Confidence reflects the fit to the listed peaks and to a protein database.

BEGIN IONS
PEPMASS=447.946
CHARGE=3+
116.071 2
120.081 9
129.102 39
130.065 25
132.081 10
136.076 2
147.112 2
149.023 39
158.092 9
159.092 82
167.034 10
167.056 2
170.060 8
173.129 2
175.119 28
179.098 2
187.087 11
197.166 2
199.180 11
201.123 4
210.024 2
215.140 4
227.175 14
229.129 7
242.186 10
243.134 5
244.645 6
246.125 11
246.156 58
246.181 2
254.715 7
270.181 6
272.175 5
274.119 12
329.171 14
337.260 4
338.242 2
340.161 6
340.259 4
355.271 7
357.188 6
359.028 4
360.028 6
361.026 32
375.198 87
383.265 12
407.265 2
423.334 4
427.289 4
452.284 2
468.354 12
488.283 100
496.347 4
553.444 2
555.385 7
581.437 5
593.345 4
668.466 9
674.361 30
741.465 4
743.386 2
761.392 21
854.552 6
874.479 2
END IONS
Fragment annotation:
175.119 → y1
246.156 → y2
375.198 → y3
488.283 → y4
244.645 → y4++
674.361 → y5
761.392 → y6
874.479 → y7
242.186 → b2
355.271 → b3
468.354 → b4
581.437 → b5
668.466 → b6
854.552 → b7
158.092 → y1-NH3
229.129 → y2-NH3
357.188 → y3-H2O
179.098 → y3-H2O++
329.171 → y5-NH3++
743.386 → y6-H2O
337.260 → b3-H2O
338.242 → b3-NH3
553.444 → a5
173.129 → internal-LS-CO
199.180 → internal-LL-CO
201.123 → internal-LS
215.140 → internal-LE-CO
227.175 → internal-LL
243.134 → internal-LE
246.125 → internal-SW-CO
274.119 → internal-SW
340.259 → internal-LLL
427.289 → internal-LLLS
159.092 → imm. W
Match: LKLLLSWLEAR (almost certain)
Modified residues: none
Explained intensity: 68%
Cleavages seen: 9 of 10
Taxon: Nematostella vectensis
Precursor neutral mass: 1340.816 Da
Stretches of unproven order: L1-K2

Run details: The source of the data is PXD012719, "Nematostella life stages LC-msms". The sample originates from Nematostella vectensis. Protease for the digest: trypsin. Data were collected on Q Exactive. Fragment peaks have been charge-reduced to 1+ wherever their charge could be determined.